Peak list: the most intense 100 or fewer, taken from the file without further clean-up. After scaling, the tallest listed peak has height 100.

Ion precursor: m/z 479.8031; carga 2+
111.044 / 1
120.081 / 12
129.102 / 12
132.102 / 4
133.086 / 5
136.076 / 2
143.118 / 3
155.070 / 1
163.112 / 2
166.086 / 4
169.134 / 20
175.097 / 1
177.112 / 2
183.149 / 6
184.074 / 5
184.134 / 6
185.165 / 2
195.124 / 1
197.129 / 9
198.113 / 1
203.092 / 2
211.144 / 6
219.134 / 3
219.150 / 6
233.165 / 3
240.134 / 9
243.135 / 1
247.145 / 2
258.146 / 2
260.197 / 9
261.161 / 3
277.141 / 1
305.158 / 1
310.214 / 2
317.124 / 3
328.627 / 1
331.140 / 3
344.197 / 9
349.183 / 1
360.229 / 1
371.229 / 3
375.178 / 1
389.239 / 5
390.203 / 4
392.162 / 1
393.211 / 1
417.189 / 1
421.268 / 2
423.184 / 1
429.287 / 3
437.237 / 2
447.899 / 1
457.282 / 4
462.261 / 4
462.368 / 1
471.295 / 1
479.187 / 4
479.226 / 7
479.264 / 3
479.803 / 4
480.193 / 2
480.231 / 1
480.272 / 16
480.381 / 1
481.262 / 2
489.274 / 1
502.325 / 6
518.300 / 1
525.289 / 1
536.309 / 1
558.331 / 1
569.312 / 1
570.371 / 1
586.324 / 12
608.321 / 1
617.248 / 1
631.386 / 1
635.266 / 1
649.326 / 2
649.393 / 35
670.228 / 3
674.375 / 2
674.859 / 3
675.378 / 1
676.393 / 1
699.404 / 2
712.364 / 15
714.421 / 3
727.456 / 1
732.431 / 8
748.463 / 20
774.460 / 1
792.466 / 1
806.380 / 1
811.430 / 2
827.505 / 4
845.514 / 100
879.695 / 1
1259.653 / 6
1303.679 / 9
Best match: IPVFLEKL
Confidence: 99%
Next best: none found
Mods: none | Elemental formula: C48H79N9O11 | Backbone bonds with an ion: 7 of 7 | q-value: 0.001 | Species: Homo sapiens | Neutral mass: 957.592 Da
Assignments:
y7: 845.51
y5: 649.39
y6: 748.46
int(PV-CO): 169.13
int(PVFLE): 586.32
Imm-F: 120.08
int(PV): 197.13
int(EK-H2O): 240.13
y2: 260.20
int(PVF): 344.20
y4: 502.33
int(VF-CO): 219.15
a2: 183.15
b2: 211.14
y3: 389.24
precursor 2+: 479.80
b7: 827.51
b4: 457.28
int(FLE): 390.20
y1: 132.10
int(PVFLEK): 714.42
a4: 429.29
y3-H2O: 371.23
int(FL): 261.16
int(FL-CO): 233.17
b6: 699.40
b3: 310.21
int(VF): 247.15
int(EK): 258.15
int(LE): 243.14
int(FLEK): 518.30
int(VFLE): 489.27
y5-H2O: 631.39
int(VFL): 360.23
b5: 570.37

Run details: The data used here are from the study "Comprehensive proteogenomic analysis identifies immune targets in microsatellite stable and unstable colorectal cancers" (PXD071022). Sample organism: Homo sapiens. Experimental condition: material: primary tumor tissue (colon); clinical group: colorectal adenocarcinoma; extract: HLA class I peptides (W6/32 immunoprecipitation). Protease: none. Instrument for these spectra: Orbitrap Ascend.